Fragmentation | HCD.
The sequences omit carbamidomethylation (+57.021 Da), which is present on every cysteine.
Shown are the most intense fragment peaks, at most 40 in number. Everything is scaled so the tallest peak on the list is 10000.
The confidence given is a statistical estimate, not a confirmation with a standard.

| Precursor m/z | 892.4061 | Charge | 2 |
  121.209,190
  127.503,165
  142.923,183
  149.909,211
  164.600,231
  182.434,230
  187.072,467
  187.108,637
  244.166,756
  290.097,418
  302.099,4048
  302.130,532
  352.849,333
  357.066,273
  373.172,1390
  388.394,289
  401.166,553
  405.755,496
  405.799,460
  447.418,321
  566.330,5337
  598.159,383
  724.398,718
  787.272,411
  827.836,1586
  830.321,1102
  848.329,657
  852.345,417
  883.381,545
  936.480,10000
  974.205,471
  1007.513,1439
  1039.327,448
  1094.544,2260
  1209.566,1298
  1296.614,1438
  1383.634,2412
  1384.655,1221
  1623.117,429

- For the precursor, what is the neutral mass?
  Subtract 1.00728 from the m/z and multiply the result by 2: 1782.798 Da.

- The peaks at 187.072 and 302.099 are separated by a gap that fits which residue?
  Gap: 115.027 | Match: aspartate (D) | Residue mass: 115.027

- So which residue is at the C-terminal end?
  K = lysine.

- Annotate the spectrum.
  244.166: y2 +PK; 566.330: y6; 724.398: y8 +SA; 936.480: y10 +PD; 1007.513: y11 +A; 1094.544: y12 +S; 1209.566: y13 +D; 1296.614: y14 +S; 1383.634: y15 +S; 187.072: b2 +GE; 302.099: b3 +D; 401.166: b4 +V; 848.329: b9; 830.321: b9-18; 373.172: a4; 187.108: VS internal; 290.097: SSD internal

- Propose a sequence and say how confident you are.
  GEDVSSDSAPDSAPGPAPK
Chance of being right: 0.99

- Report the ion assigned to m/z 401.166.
  At m/z 401.166: b4, corresponding to the first 4 residues (GEDV), charge 1+.

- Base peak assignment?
  What appears at m/z 936.480 is y10, namely the last 10 residues (PDSAPGPAPK), charge 1+.

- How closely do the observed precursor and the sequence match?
  The expected m/z is 892.4027, making the error +3.8 ppm.

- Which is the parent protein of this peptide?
  E3 ubiquitin-protein ligase RING1 (RING1, Q06587), residues 183 to 201.